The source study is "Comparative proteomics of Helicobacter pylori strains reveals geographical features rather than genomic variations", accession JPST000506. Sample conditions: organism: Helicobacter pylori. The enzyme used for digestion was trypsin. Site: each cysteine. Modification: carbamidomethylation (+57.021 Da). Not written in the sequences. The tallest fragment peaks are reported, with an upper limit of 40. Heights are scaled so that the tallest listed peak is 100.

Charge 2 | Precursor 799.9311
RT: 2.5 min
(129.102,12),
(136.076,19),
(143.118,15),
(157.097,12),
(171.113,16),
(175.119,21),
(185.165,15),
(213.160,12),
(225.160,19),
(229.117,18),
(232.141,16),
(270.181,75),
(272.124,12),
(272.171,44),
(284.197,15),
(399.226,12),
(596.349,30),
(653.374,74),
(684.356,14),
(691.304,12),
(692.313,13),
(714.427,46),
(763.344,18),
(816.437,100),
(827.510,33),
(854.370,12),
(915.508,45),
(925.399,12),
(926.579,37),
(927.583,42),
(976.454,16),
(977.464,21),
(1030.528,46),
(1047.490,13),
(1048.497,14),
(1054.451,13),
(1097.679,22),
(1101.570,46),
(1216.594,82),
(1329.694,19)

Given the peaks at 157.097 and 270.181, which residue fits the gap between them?
The residue matching the gap of 113.084 is leucine or isoleucine (L/I), residue mass 113.084.

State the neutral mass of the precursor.
It comes to 1597.848 Da, via (m/z − 1.00728) × 2.

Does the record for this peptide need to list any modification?
No modifications to list.

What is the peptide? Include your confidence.
VGLLDADVYGPNIPR (confident)

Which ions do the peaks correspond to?
175.119 -> y1; 272.171 -> y2; 596.349 -> y5; 653.374 -> y6; 816.437 -> y7; 915.508 -> y8; 1030.528 -> y9; 1101.570 -> y10; 1216.594 -> y11; 1329.694 -> y12; 157.097 -> b2; 270.181 -> b3; 684.356 -> b7; 129.102 -> a2; 143.118 -> GL-CO internal; 171.113 -> GL internal; 229.117 -> LD internal; 284.197 -> GLL internal; 399.226 -> GLLD internal; 136.076 -> immonium Y

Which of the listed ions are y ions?
y1, y2, y5, y6, y7, y8, y9, y10, y11 and y12.

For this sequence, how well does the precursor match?
Calculated m/z: 799.9305; error: +0.8 ppm.

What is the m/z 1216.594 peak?
m/z: 1216.594 | Ion: y11 | Description: the last 11 residues (DADVYGPNIPR), charge 1+

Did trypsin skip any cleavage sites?
No, none.